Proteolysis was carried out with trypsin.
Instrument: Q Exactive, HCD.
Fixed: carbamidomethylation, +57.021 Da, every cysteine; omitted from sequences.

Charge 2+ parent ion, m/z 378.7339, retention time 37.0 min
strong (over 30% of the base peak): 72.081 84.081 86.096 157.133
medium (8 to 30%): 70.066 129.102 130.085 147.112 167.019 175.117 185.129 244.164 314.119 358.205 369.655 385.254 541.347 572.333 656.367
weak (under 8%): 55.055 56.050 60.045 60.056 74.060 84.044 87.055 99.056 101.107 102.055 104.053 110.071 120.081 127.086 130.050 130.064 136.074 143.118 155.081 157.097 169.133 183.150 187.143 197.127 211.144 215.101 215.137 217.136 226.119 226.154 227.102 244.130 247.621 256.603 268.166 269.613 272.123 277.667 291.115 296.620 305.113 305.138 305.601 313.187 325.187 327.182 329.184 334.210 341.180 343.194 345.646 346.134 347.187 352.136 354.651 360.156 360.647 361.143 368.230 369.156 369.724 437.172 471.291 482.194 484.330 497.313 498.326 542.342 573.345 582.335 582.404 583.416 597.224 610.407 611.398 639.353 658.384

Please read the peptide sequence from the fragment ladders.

Converting the precursor at m/z 378.7339 (2+) to neutral mass gives 755.453 Da.

Reading the y ions from the C-terminus, with water plus a proton (19.018) as the start:
y1 147.112: +128.094 = K
y2 244.164: +97.052 = P
y3 358.205: +114.041 = N
y4 471.291: +113.086 = L/I
y5 572.333: +101.042 = T
The whole peptide (MH+) lies 184.13 above the last y ion, matching possibly A + L/I (order not shown)

Putting the steps together: {184.13}TLNPK. This is not a full sequence. L is written for L/I.

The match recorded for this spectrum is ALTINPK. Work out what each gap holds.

The gap of 184.13 is AL, calculated 184.121.
Whole peptide: calculated 755.454 Da, measured 755.453.

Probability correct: 95%
Peak assignments:
immonium L/I	86.096
a2	157.133
immonium K-NH3	84.081
y2	244.164
y5	572.333
y1-H2O	129.102
y1	147.112
immonium P	70.066
b2	185.129
y1-NH3	130.085
y3	358.205
y4	471.291
immonium T	74.060
y2-H2O	226.154
immonium K	101.107
INP internal	325.187
y3-NH3	341.180
precursor-H2O^2	369.724
immonium N	87.055
y6-H2O^2	334.210
b3-H2O	268.166
y5-H2O^2	277.667